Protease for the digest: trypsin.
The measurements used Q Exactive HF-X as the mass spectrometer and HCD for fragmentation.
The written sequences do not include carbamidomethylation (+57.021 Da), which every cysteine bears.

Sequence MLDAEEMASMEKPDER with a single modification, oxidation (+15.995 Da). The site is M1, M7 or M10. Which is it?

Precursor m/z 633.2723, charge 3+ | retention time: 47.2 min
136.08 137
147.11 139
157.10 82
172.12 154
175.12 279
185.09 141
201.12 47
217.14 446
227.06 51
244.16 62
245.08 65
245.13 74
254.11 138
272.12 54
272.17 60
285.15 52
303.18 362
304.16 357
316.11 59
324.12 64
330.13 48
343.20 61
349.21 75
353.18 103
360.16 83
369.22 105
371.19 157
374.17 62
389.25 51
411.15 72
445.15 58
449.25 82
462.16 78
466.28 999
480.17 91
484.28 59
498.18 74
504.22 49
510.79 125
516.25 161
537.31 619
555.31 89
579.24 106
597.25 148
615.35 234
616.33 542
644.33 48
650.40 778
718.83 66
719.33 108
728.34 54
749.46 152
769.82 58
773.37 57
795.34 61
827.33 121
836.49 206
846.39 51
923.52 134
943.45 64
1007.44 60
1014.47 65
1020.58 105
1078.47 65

The location is M10: MLDAEEMASM[+15.9949]EKPDER. The observation of y8²⁺ at 504.22, y8 at 1007.44 and y9 at 1078.47 is consistent with M10 and inconsistent with M7. Compatible with b2 at 245.13, b3 at 360.16 and y14²⁺ at 827.33: M10. Not compatible: M1.

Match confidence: very high, 99%
Peak identities: 175.12 [y1], 217.14 [a2], 245.13 [b2], 304.16 [y2], 360.16 [b3], 504.22 [y8²⁺], 516.25 [y4], 644.33 [y5], 769.82 [y13²⁺], 773.37 [y6], 795.34 [y14-CH4SO²⁺], 827.33 [y14²⁺], 943.45 [y8-CH4SO], 1007.44 [y8], 1014.47 [y9-CH4SO], 1078.47 [y9]